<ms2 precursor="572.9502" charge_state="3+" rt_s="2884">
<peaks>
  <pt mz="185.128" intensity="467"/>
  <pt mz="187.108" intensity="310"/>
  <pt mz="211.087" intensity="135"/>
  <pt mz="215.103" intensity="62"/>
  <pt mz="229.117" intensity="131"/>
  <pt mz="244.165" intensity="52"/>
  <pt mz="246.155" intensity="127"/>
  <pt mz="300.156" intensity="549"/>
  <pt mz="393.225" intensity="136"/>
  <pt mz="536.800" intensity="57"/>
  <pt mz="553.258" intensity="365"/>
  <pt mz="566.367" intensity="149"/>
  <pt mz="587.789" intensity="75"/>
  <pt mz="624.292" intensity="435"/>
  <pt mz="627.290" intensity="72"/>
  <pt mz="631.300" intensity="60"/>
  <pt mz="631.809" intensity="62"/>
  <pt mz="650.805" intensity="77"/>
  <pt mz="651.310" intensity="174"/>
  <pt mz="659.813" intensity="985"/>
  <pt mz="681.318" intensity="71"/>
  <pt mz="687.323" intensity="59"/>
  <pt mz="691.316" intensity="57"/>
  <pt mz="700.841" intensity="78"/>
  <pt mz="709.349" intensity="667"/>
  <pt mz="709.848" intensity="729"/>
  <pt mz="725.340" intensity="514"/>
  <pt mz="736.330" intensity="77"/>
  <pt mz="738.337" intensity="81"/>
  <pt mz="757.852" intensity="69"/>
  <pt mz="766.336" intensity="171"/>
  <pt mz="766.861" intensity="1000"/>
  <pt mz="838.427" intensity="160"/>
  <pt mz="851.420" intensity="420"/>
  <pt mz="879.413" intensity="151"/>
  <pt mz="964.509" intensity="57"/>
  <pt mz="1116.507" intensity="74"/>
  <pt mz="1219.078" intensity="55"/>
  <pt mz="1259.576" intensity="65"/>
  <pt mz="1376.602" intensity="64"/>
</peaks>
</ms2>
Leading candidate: not identified
Neutral mass: 1715.829 Da

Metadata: The digestion used trypsin. Data were collected with HCD fragmentation on Q Exactive.